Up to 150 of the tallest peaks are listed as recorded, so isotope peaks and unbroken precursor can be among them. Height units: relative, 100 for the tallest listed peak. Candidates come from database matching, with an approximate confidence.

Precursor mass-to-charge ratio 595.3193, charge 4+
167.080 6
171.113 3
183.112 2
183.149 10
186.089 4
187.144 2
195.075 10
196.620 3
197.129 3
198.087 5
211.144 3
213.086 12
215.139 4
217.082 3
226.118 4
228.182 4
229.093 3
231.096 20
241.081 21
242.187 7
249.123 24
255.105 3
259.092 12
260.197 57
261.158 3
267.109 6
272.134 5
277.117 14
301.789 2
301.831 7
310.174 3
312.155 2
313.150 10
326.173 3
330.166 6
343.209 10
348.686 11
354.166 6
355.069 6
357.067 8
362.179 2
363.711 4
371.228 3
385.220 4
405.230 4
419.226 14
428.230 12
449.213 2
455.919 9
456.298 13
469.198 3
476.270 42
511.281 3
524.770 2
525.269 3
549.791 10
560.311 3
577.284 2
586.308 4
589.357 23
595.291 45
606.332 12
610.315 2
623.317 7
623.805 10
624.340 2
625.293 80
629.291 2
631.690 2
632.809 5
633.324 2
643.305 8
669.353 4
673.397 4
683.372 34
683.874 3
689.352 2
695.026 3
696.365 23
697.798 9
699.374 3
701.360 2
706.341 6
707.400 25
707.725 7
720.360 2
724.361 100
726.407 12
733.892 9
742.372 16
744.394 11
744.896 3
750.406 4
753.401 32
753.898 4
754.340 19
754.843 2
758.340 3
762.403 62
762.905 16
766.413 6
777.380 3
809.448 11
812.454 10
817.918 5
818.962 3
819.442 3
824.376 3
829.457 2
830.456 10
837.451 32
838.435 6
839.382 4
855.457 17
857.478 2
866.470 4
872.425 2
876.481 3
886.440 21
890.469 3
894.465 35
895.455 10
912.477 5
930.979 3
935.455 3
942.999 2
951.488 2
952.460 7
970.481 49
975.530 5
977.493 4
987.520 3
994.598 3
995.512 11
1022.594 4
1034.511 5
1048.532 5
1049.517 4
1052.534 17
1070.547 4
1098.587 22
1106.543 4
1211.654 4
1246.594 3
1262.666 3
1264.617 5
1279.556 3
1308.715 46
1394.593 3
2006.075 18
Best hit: EELDRVIGTGPLKDEHLSELK
Match probability: 99%
Modifications: none | Formula: C103H172N28O36 | Monoisotopic mass: 2377.2489 Da | Bonds covered: 17 of 20 | Organism: Sordaria macrospora | Order not shown by the fragments: L3-R5, L20-K21
Fragment assignments: b6-H2O at 724.361, b5-H2O at 625.293, b14^2 at 762.403, y2 at 260.197, y8 at 970.481, y11 at 1308.715, y4 at 476.270, b8-H2O at 894.465, y12^2 at 683.372, b14-H2O^2 at 753.401, b7-H2O at 837.451, y19^3 at 707.400, y5 at 589.357, y9 at 1098.587, b2-H2O at 241.081, b16-H2O^2 at 886.440, a2 at 231.096, b10-H2O at 1052.534, b7 at 855.457, b14^2 iso1 at 762.905, b6 at 742.372, b7-H2O^2 at 419.226, b7^2 at 428.230, y6 at 726.407, b2 at 259.092, y10^2 at 606.332, b18^2 at 995.512, b16^2 at 895.455, internal PL-CO at 183.149, b5-H2O^2 at 313.150, y9^2 at 549.791, y13^2 at 733.892, y12^3 at 455.919, b5 at 643.305, y2-H2O at 242.187, y8-H2O at 952.460, b7-NH3 at 838.435, internal LSE at 330.166, internal EH at 267.109, b3-H2O at 354.166, b15-H2O^2 at 817.918, internal DR at 272.134, b8 at 912.477, b14-H2O^2 iso1 at 753.898, y20^3 at 750.406, b10 at 1070.547, y10 at 1211.654, y6^2 at 363.711, internal LDR at 385.220, internal PL at 211.144, internal SE at 217.082, internal IG at 171.113, b4-H2O at 469.198, b12-H2O at 1262.666, y12^2 iso1 at 683.874, y3-H2O at 371.228, b17-H2O^2 at 942.999, internal LSE-H2O at 312.155

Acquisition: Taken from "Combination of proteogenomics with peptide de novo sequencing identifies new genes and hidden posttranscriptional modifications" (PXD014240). Organism: Sordaria macrospora. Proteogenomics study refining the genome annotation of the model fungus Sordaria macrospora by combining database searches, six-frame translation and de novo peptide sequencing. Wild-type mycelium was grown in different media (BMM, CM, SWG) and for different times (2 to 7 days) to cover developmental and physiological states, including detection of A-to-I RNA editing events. Conditions of this sample: strain: R19027 (wild type); genotype: wild type; genome: PRJNA391581; material: mycelium; time: 7 days; medium: BMM liquid medium; method: trypsin digestion, pH 8. The peptides result from digestion with trypsin.